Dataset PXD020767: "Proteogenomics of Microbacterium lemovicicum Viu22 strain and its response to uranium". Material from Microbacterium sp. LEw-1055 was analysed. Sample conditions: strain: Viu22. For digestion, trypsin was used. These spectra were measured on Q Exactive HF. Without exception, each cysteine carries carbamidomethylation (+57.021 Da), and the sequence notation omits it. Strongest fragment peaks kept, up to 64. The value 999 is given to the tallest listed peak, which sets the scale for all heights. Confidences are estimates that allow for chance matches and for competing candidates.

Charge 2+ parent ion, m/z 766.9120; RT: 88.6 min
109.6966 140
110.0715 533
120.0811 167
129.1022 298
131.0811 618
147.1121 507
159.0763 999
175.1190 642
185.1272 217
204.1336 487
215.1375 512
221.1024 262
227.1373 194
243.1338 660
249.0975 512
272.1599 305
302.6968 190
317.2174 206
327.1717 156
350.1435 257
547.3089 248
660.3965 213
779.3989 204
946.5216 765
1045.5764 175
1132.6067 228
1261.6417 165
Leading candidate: SALESVSAQITELGK
Est. probability: 99%
Not ruled out: none found
Modifications: none; Monoisotopic mass: 1531.8094 Da; Explained intensity: 67%; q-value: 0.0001
Peak assignments:
y1-H2O: 129.1022
a2: 131.0811
y1: 147.1121
b2: 159.0763
int(AL): 185.1272
y2: 204.1336
int(IT): 215.1375
int(LE): 243.1338
b3: 272.1599
y3: 317.2174
y5: 547.3089
y6: 660.3965
y9: 946.5216
y10: 1045.5764
y11: 1132.6067
y12: 1261.6417